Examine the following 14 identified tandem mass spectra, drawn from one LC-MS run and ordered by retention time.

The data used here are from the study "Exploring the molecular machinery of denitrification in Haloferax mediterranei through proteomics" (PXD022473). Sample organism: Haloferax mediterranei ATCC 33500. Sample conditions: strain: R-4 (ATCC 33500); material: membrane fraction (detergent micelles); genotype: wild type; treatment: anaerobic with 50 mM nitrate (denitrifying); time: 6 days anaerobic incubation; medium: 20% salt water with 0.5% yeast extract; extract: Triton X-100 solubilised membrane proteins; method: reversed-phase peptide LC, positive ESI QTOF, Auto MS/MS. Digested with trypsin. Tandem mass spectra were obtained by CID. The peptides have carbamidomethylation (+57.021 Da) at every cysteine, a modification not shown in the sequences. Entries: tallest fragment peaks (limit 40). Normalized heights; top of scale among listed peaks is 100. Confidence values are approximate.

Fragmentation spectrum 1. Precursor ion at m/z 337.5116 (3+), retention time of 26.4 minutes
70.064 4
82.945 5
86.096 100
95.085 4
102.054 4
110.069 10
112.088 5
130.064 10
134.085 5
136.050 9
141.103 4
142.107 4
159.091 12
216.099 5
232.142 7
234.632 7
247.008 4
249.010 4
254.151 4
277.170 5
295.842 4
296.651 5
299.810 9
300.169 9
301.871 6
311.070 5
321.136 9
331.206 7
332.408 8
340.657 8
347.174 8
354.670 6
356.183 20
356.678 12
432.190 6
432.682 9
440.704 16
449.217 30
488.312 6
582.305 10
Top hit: LWENHVGR
Match confidence: 0.99
PTMs: none; Calculated monoisotopic mass: 1009.5094 Da; Precursor mass error: +3.6 ppm; Protein's organism: Haloferax mediterranei
Interpreted peaks:
70.064 4 unknown
82.945 5 unknown
86.096 100 L/I immonium
95.085 4 unknown
102.054 4 E immonium
110.069 10 H immonium
112.088 5 unknown
130.064 10 unknown
134.085 5 unknown
136.050 9 unknown
141.103 4 unknown
142.107 4 unknown
159.091 12 W immonium
216.099 5 unknown
232.142 7 y2
234.632 7 y4^2
247.008 4 unknown
249.010 4 unknown
254.151 4 unknown
277.170 5 unknown
295.842 4 unknown
296.651 5 unknown
299.810 9 unknown
300.169 9 b2
301.871 6 unknown
311.070 5 unknown
321.136 9 unknown
331.206 7 y3
332.408 8 unknown
340.657 8 b5^2
347.174 8 y6-H2O^2
354.670 6 unknown
356.183 20 y6^2
356.678 12 unknown
432.190 6 unknown
432.682 9 unknown
440.704 16 y7-NH3^2
449.217 30 y7^2
488.312 6 unknown
582.305 10 y5

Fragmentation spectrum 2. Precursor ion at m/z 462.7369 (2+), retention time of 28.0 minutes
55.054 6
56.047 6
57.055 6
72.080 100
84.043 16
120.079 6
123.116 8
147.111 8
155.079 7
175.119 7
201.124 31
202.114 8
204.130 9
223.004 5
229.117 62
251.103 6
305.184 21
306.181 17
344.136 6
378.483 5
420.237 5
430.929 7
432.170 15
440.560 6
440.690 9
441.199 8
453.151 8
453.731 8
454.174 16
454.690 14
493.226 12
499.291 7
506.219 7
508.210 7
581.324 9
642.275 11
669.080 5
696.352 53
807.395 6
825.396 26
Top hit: VEDYITGK
Match confidence: 0.99
PTMs: none; Calculated monoisotopic mass: 923.4600 Da; Precursor mass error: -0.8 ppm
Interpreted peaks:
55.054 6 unknown
56.047 6 unknown
57.055 6 unknown
72.080 100 V immonium
84.043 16 E-H2O immonium
120.079 6 unknown
123.116 8 unknown
147.111 8 y1
155.079 7 unknown
175.119 7 unknown
201.124 31 a2
202.114 8 unknown
204.130 9 y2
223.004 5 unknown
229.117 62 b2
251.103 6 unknown
305.184 21 y3
306.181 17 unknown
344.136 6 unknown
378.483 5 unknown
420.237 5 unknown
430.929 7 unknown
432.170 15 unknown
440.560 6 unknown
440.690 9 unknown
441.199 8 unknown
453.151 8 unknown
453.731 8 precursor-H2O^2
454.174 16 unknown
454.690 14 unknown
493.226 12 DYIT internal
499.291 7 unknown
506.219 7 unknown
508.210 7 unknown
581.324 9 y5
642.275 11 unknown
669.080 5 unknown
696.352 53 y6
807.395 6 y7-H2O
825.396 26 y7

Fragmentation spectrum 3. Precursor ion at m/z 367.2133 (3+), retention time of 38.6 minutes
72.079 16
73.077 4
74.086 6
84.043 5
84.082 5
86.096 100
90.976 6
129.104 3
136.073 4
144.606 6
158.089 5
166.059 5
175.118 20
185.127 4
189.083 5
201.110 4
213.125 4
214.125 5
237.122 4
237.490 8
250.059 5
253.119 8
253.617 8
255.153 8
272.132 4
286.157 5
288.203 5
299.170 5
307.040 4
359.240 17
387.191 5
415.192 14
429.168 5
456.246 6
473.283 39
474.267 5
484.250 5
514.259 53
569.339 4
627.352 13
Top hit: REEVLNALR
Match confidence: 0.99
PTMs: none; Calculated monoisotopic mass: 1098.6146 Da; Precursor mass error: +3.2 ppm; Protein's organism: Haloferax mediterranei
Interpreted peaks:
72.079 16 V immonium
73.077 4 unknown
74.086 6 unknown
84.043 5 E-H2O immonium
84.082 5 unknown
86.096 100 L/I immonium
90.976 6 unknown
129.104 3 unknown
136.073 4 unknown
144.606 6 y2^2
158.089 5 unknown
166.059 5 unknown
175.118 20 y1
185.127 4 AL internal
189.083 5 unknown
201.110 4 unknown
213.125 4 unknown
214.125 5 unknown
237.122 4 unknown
237.490 8 unknown
250.059 5 unknown
253.119 8 unknown
253.617 8 unknown
255.153 8 unknown
272.132 4 unknown
286.157 5 unknown
288.203 5 y2
299.170 5 LNA internal
307.040 4 unknown
359.240 17 y3
387.191 5 unknown
415.192 14 b3
429.168 5 unknown
456.246 6 EVLN internal
473.283 39 y4
474.267 5 unknown
484.250 5 unknown
514.259 53 b4
569.339 4 y5-NH3
627.352 13 b5

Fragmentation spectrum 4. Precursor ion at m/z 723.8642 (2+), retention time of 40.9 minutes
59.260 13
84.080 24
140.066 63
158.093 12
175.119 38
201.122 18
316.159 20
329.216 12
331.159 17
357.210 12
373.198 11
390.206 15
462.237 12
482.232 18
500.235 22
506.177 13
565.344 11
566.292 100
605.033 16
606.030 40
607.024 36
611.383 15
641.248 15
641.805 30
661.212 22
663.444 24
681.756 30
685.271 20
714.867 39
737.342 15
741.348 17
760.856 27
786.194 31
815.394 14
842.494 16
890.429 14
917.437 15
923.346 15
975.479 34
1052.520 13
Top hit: LSDLRDDLESQR
Match confidence: 0.90
PTMs: none; Calculated monoisotopic mass: 1445.7110 Da; Precursor mass error: +1.9 ppm; Protein's organism: Haloferax mediterranei
Interpreted peaks:
59.260 13 unknown
84.080 24 unknown
140.066 63 unknown
158.093 12 y1-NH3
175.119 38 y1
201.122 18 b2
316.159 20 unknown
329.216 12 unknown
331.159 17 unknown
357.210 12 unknown
373.198 11 unknown
390.206 15 y3
462.237 12 unknown
482.232 18 unknown
500.235 22 unknown
506.177 13 unknown
565.344 11 unknown
566.292 100 y9^2
605.033 16 unknown
606.030 40 unknown
607.024 36 unknown
611.383 15 unknown
641.248 15 unknown
641.805 30 unknown
661.212 22 unknown
663.444 24 unknown
681.756 30 unknown
685.271 20 unknown
714.867 39 precursor-H2O^2
737.342 15 unknown
741.348 17 unknown
760.856 27 unknown
786.194 31 unknown
815.394 14 b7
842.494 16 unknown
890.429 14 unknown
917.437 15 unknown
923.346 15 unknown
975.479 34 unknown
1052.520 13 unknown

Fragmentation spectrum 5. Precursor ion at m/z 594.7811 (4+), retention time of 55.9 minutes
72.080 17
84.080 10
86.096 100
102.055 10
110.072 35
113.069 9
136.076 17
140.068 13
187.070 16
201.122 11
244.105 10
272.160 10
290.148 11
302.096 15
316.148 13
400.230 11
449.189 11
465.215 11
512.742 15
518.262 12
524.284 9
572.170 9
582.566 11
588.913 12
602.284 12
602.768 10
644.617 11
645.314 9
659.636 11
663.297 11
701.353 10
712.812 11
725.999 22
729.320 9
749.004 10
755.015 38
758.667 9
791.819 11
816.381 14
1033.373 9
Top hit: ISDEGLTHVGLDDAHDVSDPAGR
Match confidence: 0.90
PTMs: none; Calculated monoisotopic mass: 2375.0989 Da; Precursor mass error: -1.5 ppm; Protein's organism: Haloferax mediterranei
Interpreted peaks:
72.080 17 V immonium
84.080 10 unknown
86.096 100 L/I immonium
102.055 10 E immonium
110.072 35 H immonium
113.069 9 unknown
136.076 17 unknown
140.068 13 unknown
187.070 16 EG internal
201.122 11 b2
244.105 10 unknown
272.160 10 GLT internal
290.148 11 unknown
302.096 15 DEG internal
316.148 13 b3
400.230 11 y4
449.189 11 unknown
465.215 11 unknown
512.742 15 y10^2
518.262 12 unknown
524.284 9 unknown
572.170 9 unknown
582.566 11 unknown
588.913 12 unknown
602.284 12 y6
602.768 10 unknown
644.617 11 unknown
645.314 9 unknown
659.636 11 b19^3
663.297 11 unknown
701.353 10 y7
712.812 11 y14^2
725.999 22 y21^3
729.320 9 unknown
749.004 10 unknown
755.015 38 y22^3
758.667 9 unknown
791.819 11 unknown
816.381 14 y8
1033.373 9 unknown

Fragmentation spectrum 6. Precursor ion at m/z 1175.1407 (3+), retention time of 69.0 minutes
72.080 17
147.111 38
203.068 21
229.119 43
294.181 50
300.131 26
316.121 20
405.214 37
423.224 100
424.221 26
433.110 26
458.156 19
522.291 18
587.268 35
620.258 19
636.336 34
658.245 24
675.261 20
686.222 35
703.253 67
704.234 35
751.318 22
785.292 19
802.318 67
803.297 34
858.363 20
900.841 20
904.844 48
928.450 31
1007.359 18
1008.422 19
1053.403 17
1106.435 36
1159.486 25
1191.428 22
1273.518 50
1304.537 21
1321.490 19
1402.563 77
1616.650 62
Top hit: DSDDNGVVDSGEMTSNNAVDVEDDDEYNVEFK
Match confidence: 0.90
PTMs: none; Calculated monoisotopic mass: 3522.4013 Da; Precursor mass error: -0.3 ppm; Protein's organism: Haloferax mediterranei
Interpreted peaks:
72.080 17 V immonium
147.111 38 y1
203.068 21 b2
229.119 43 VE internal
294.181 50 y2
300.131 26 NNA internal
316.121 20 unknown
405.214 37 y3-H2O
423.224 100 y3
424.221 26 unknown
433.110 26 unknown
458.156 19 unknown
522.291 18 y4
587.268 35 unknown
620.258 19 unknown
636.336 34 y5
658.245 24 unknown
675.261 20 a7
686.222 35 b7-NH3
703.253 67 b7
704.234 35 unknown
751.318 22 y12^2
785.292 19 b8-NH3
802.318 67 b8
803.297 34 unknown
858.363 20 y14^2
900.841 20 unknown
904.844 48 unknown
928.450 31 y7
1007.359 18 unknown
1008.422 19 unknown
1053.403 17 unknown
1106.435 36 unknown
1159.486 25 unknown
1191.428 22 unknown
1273.518 50 y10
1304.537 21 unknown
1321.490 19 b13
1402.563 77 y11
1616.650 62 y13

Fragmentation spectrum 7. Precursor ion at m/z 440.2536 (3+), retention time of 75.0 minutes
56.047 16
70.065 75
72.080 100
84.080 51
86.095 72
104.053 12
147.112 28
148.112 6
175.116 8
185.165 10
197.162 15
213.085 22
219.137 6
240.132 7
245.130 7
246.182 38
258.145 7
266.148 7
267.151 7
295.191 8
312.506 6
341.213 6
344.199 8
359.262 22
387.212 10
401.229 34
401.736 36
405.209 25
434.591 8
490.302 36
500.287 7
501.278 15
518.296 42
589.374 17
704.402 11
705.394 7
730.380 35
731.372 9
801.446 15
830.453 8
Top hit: KEFLPDVMIVK
Match confidence: 0.99
PTMs: none; Calculated monoisotopic mass: 1317.7366 Da; Precursor mass error: +1.8 ppm; Protein's organism: Haloferax mediterranei
Interpreted peaks:
56.047 16 unknown
70.065 75 P immonium
72.080 100 V immonium
84.080 51 K-NH3 immonium
86.095 72 L/I immonium
104.053 12 M immonium
147.112 28 y1
148.112 6 unknown
175.116 8 unknown
185.165 10 unknown
197.162 15 unknown
213.085 22 PD internal
219.137 6 unknown
240.132 7 b2-H2O
245.130 7 MI internal
246.182 38 y2
258.145 7 b2
266.148 7 unknown
267.151 7 unknown
295.191 8 y5^2
312.506 6 unknown
341.213 6 unknown
344.199 8 VMI internal
359.262 22 y3
387.212 10 unknown
401.229 34 y7^2
401.736 36 unknown
405.209 25 b3
434.591 8 unknown
490.302 36 y4
500.287 7 b4-H2O
501.278 15 b4-NH3
518.296 42 b4
589.374 17 y5
704.402 11 y6
705.394 7 unknown
730.380 35 b6
731.372 9 unknown
801.446 15 y7
830.453 8 unknown

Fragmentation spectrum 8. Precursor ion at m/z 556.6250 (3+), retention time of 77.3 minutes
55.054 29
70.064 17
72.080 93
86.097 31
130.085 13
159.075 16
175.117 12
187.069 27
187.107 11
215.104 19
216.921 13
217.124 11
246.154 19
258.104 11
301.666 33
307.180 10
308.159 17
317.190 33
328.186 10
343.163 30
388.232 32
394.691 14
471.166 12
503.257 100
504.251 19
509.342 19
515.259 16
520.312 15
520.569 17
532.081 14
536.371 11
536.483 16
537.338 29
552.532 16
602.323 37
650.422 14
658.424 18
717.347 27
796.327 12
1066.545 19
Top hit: NPLLVLDDADVDAAAR
Match confidence: 0.99
PTMs: none; Calculated monoisotopic mass: 1666.8526 Da; Precursor mass error: +0.3 ppm; Protein's organism: Haloferax mediterranei
Interpreted peaks:
55.054 29 unknown
70.064 17 P immonium
72.080 93 V immonium
86.097 31 L/I immonium
130.085 13 unknown
159.075 16 DA-CO internal
175.117 12 y1
187.069 27 DA internal
187.107 11 unknown
215.104 19 unknown
216.921 13 unknown
217.124 11 unknown
246.154 19 y2
258.104 11 unknown
301.666 33 y6^2
307.180 10 b3-H2O
308.159 17 b3-NH3
317.190 33 y3
328.186 10 VLD internal
343.163 30 unknown
388.232 32 y4
394.691 14 y8^2
471.166 12 unknown
503.257 100 y5
504.251 19 unknown
509.342 19 a5
515.259 16 unknown
520.312 15 b5-NH3
520.569 17 unknown
532.081 14 unknown
536.371 11 unknown
536.483 16 unknown
537.338 29 b5
552.532 16 unknown
602.323 37 y6
650.422 14 b6
658.424 18 unknown
717.347 27 y7
796.327 12 unknown
1066.545 19 b10

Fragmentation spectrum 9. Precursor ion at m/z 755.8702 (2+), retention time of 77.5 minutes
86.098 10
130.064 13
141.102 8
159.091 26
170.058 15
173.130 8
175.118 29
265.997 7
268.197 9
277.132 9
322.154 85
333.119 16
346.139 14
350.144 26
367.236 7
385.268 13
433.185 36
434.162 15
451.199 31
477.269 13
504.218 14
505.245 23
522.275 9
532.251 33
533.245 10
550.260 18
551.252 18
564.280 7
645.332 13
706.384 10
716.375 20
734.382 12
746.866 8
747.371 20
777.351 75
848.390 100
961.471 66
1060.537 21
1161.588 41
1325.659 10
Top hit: WYTVIAPENFDR
Match confidence: 0.99
PTMs: none; Calculated monoisotopic mass: 1509.7252 Da; Precursor mass error: +0.4 ppm; Protein's organism: Haloferax mediterranei
Interpreted peaks:
86.098 10 L/I immonium
130.064 13 unknown
141.102 8 unknown
159.091 26 W immonium
170.058 15 unknown
173.130 8 unknown
175.118 29 y1
265.997 7 unknown
268.197 9 unknown
277.132 9 unknown
322.154 85 a2
333.119 16 unknown
346.139 14 unknown
350.144 26 b2
367.236 7 unknown
385.268 13 unknown
433.185 36 b3-H2O
434.162 15 unknown
451.199 31 b3
477.269 13 YTVI internal
504.218 14 unknown
505.245 23 unknown
522.275 9 unknown
532.251 33 b4-H2O
533.245 10 y4-H2O
550.260 18 b4
551.252 18 y4
564.280 7 unknown
645.332 13 b5-H2O
706.384 10 unknown
716.375 20 b6-H2O
734.382 12 b6
746.866 8 precursor-H2O^2
747.371 20 unknown
777.351 75 y6
848.390 100 y7
961.471 66 y8
1060.537 21 y9
1161.588 41 y10
1325.659 10 unknown

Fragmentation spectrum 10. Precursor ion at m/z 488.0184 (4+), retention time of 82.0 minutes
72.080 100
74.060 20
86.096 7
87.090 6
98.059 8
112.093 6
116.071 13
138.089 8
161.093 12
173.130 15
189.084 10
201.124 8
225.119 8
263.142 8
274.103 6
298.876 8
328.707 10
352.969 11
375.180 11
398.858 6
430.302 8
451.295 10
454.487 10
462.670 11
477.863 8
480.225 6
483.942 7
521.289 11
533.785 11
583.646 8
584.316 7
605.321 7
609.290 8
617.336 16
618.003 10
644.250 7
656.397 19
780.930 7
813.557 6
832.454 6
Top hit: VTSTDVIHGFHVPELGLK
Match confidence: 0.90
PTMs: none; Calculated monoisotopic mass: 1948.0418 Da; Precursor mass error: +1.4 ppm; Protein's organism: Haloferax mediterranei
Interpreted peaks:
72.080 100 V immonium
74.060 20 y1^2
86.096 7 L/I immonium
87.090 6 unknown
98.059 8 unknown
112.093 6 unknown
116.071 13 unknown
138.089 8 unknown
161.093 12 unknown
173.130 15 a2
189.084 10 unknown
201.124 8 b2
225.119 8 unknown
263.142 8 unknown
274.103 6 unknown
298.876 8 unknown
328.707 10 y6^2
352.969 11 unknown
375.180 11 unknown
398.858 6 unknown
430.302 8 y4
451.295 10 unknown
454.487 10 unknown
462.670 11 unknown
477.863 8 unknown
480.225 6 unknown
483.942 7 unknown
521.289 11 unknown
533.785 11 unknown
583.646 8 y16^3
584.316 7 unknown
605.321 7 unknown
609.290 8 unknown
617.336 16 y11^2
618.003 10 unknown
644.250 7 unknown
656.397 19 y6
780.930 7 y14^2
813.557 6 unknown
832.454 6 unknown

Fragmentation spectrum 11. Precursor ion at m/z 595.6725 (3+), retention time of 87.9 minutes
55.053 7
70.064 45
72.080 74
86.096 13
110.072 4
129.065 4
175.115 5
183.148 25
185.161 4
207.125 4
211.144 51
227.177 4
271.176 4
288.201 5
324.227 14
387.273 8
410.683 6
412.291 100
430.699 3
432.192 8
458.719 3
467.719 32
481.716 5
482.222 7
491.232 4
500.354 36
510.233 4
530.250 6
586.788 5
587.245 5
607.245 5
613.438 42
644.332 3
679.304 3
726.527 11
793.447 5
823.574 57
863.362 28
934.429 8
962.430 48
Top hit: AGAGPHGEEGVPLLIVLR
Match confidence: 0.99
PTMs: none; Calculated monoisotopic mass: 1783.9945 Da; Precursor mass error: +0.7 ppm; Protein's organism: Haloferax mediterranei
Interpreted peaks:
55.053 7 unknown
70.064 45 P immonium
72.080 74 V immonium
86.096 13 L/I immonium
110.072 4 H immonium
129.065 4 b2
175.115 5 unknown
183.148 25 PL-CO internal
185.161 4 unknown
207.125 4 unknown
211.144 51 PL internal
227.177 4 LL internal
271.176 4 y2-NH3
288.201 5 y2
324.227 14 PLL internal
387.273 8 y3
410.683 6 unknown
412.291 100 y7^2
430.699 3 unknown
432.192 8 b10^2
458.719 3 unknown
467.719 32 unknown
481.716 5 b11^2
482.222 7 unknown
491.232 4 b6
500.354 36 y4
510.233 4 unknown
530.250 6 b12^2
586.788 5 b13^2
587.245 5 unknown
607.245 5 PHGEEG internal
613.438 42 y5
644.332 3 unknown
679.304 3 unknown
726.527 11 y6
793.447 5 y15^2
823.574 57 y7
863.362 28 b10
934.429 8 a11
962.430 48 b11

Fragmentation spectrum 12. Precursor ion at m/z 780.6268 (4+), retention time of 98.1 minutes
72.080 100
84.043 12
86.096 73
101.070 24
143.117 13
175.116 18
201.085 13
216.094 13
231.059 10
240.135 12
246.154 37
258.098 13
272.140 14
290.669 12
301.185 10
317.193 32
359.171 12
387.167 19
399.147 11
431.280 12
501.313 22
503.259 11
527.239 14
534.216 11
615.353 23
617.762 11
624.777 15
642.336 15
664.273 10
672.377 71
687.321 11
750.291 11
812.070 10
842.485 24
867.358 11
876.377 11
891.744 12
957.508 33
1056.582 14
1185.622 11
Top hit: EAGFESVDDVQAASQSELAEVDGIGNALAAR
Match confidence: 0.90
PTMs: none; Calculated monoisotopic mass: 3118.4691 Da; Precursor mass error: +2.9 ppm; Protein's organism: Haloferax mediterranei
Interpreted peaks:
72.080 100 V immonium
84.043 12 E-H2O immonium
86.096 73 L/I immonium
101.070 24 Q immonium
143.117 13 unknown
175.116 18 y1
201.085 13 b2
216.094 13 unknown
231.059 10 DD internal
240.135 12 unknown
246.154 37 y2
258.098 13 unknown
272.140 14 unknown
290.669 12 unknown
301.185 10 unknown
317.193 32 y3
359.171 12 unknown
387.167 19 b4-H2O
399.147 11 unknown
431.280 12 unknown
501.313 22 y5
503.259 11 unknown
527.239 14 unknown
534.216 11 b5
615.353 23 y6
617.762 11 unknown
624.777 15 unknown
642.336 15 unknown
664.273 10 unknown
672.377 71 y7
687.321 11 unknown
750.291 11 unknown
812.070 10 unknown
842.485 24 y9
867.358 11 unknown
876.377 11 unknown
891.744 12 unknown
957.508 33 y10
1056.582 14 y11
1185.622 11 y12

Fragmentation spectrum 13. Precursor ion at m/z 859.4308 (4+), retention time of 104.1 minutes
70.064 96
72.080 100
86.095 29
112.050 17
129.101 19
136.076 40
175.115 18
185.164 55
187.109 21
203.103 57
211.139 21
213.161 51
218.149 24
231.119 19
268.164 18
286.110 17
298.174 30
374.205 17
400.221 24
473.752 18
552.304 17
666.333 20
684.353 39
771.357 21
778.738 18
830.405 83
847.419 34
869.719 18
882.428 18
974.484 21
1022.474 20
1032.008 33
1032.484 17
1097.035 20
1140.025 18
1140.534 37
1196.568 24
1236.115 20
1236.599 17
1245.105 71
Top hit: IVADEVGYVPLSEDTQQEMLDKLNSAIEEAK
Match confidence: 0.90
PTMs: none; Calculated monoisotopic mass: 3433.6810 Da; Precursor mass error: +3.8 ppm; Protein's organism: Haloferax mediterranei
Interpreted peaks:
70.064 96 P immonium
72.080 100 V immonium
86.095 29 L/I immonium
112.050 17 unknown
129.101 19 y1-H2O
136.076 40 Y immonium
175.115 18 unknown
185.164 55 a2
187.109 21 unknown
203.103 57 unknown
211.139 21 unknown
213.161 51 b2
218.149 24 y2
231.119 19 unknown
268.164 18 unknown
286.110 17 unknown
298.174 30 PLS internal
374.205 17 unknown
400.221 24 unknown
473.752 18 unknown
552.304 17 unknown
666.333 20 unknown
684.353 39 b7
771.357 21 unknown
778.738 18 unknown
830.405 83 y22^3
847.419 34 b8
869.719 18 unknown
882.428 18 unknown
974.484 21 y17^2
1022.474 20 unknown
1032.008 33 y18^2
1032.484 17 unknown
1097.035 20 unknown
1140.025 18 y20^2
1140.534 37 y20^2 M+1
1196.568 24 y21^2
1236.115 20 unknown
1236.599 17 y22-NH3^2
1245.105 71 y22^2

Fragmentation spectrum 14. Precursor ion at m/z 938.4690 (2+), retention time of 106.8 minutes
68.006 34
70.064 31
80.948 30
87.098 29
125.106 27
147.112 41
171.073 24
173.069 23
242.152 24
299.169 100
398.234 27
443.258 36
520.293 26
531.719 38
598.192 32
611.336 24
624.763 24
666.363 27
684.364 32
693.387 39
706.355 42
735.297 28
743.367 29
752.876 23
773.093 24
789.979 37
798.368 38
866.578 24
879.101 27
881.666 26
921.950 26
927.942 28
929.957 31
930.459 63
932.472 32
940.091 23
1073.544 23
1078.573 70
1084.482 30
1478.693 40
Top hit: LNAVNDGNPLAMFQMLK
Match confidence: 0.90
PTMs: none; Calculated monoisotopic mass: 1874.9383 Da; Precursor mass error: -7.9 ppm; Protein's organism: Haloferax mediterranei
Interpreted peaks:
68.006 34 unknown
70.064 31 P immonium
80.948 30 unknown
87.098 29 unknown
125.106 27 unknown
147.112 41 y1
171.073 24 unknown
173.069 23 unknown
242.152 24 unknown
299.169 100 b3
398.234 27 b4
443.258 36 unknown
520.293 26 unknown
531.719 38 unknown
598.192 32 unknown
611.336 24 unknown
624.763 24 unknown
666.363 27 y5
684.364 32 unknown
693.387 39 unknown
706.355 42 unknown
735.297 28 unknown
743.367 29 unknown
752.876 23 unknown
773.093 24 unknown
789.979 37 unknown
798.368 38 b8
866.578 24 unknown
879.101 27 unknown
881.666 26 unknown
921.950 26 unknown
927.942 28 unknown
929.957 31 precursor-NH3^2
930.459 63 precursor-NH3^2 M+1
932.472 32 unknown
940.091 23 unknown
1073.544 23 unknown
1078.573 70 y9
1084.482 30 unknown
1478.693 40 y13